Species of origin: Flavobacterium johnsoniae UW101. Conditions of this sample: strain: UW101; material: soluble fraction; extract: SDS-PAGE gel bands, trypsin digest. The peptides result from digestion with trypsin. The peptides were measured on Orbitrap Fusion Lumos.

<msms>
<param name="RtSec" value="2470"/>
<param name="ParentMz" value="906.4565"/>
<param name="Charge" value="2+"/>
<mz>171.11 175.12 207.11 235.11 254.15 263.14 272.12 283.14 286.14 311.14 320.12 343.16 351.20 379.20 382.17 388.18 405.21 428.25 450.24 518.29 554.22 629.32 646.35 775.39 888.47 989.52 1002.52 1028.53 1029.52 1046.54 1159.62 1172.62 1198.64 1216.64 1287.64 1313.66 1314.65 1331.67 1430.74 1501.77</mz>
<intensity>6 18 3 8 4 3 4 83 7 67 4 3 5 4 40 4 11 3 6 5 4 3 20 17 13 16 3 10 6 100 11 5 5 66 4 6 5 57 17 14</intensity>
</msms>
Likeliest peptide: FYAVDGIGTIEQITER
ID confidence: 99%
Modifications: none; Formula: C81H126N20O27; Precursor mass error: -6.4 ppm; Intensity explained: 93%; Bonds covered: 13 of 15; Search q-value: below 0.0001; Neutral mass: 1810.898 Da; Order not fixed by the main ion series: F1-Y2, T14-E15
Fragment assignments: 175.12 is y(1)+, 405.21 is y(3)+, 518.29 is y(4)+, 646.35 is y(5)+, 775.39 is y(6)+, 888.47 is y(7)+, 989.52 is y(8)+, 1046.54 is y(9)+, 1159.62 is y(10)+, 1216.64 is y(11)+, 1331.67 is y(12)+, 1430.74 is y(13)+, 1501.77 is y(14)+, 311.14 is b(2)+, 382.17 is b(3)+, 388.18 is y(3)-NH3+, 629.32 is y(5)-NH3+, 1028.53 is y(9)-H2O+, 1029.52 is y(9)-NH3+, 1198.64 is y(11)-H2O+, 1313.66 is y(12)-H2O+, 1314.65 is y(12)-NH3+, 283.14 is a(2)+, 171.11 is int. AV, 207.11 is int. YA-CO, 235.11 is int. YA, 272.12 is int. VDG, 286.14 is int. AVD, 343.16 is int. AVDG